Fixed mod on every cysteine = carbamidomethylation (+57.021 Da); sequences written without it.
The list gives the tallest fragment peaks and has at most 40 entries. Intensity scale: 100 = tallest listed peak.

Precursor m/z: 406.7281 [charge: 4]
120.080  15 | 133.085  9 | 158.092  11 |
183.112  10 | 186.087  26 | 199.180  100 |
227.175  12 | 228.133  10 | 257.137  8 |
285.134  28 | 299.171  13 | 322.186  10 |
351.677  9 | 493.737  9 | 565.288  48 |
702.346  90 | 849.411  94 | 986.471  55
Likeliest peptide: LLLNAIHFHGFWR [fairly high]
Chemical formula: C80H114N22O15; Precursor error: -0.1 ppm; Backbone bonds with an ion: 5 of 12; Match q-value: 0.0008; Peptide ends: one end was not made by the enzyme
Fragment assignments:
- imm F, 120.080
- y1-NH3, 158.092
- internal-NA, 186.087
- a2, 199.180
- b2, 227.175
- internal-LN, 228.133
- internal-HF, 285.134
- internal-LNA, 299.171
- internal-AIH, 322.186
- y5^2, 351.677
- y7^2, 493.737
- y4, 565.288
- y5, 702.346
- y6, 849.411
- y7, 986.471

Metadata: The sample was digested using trypsin. The measurements were made on Q Exactive Plus.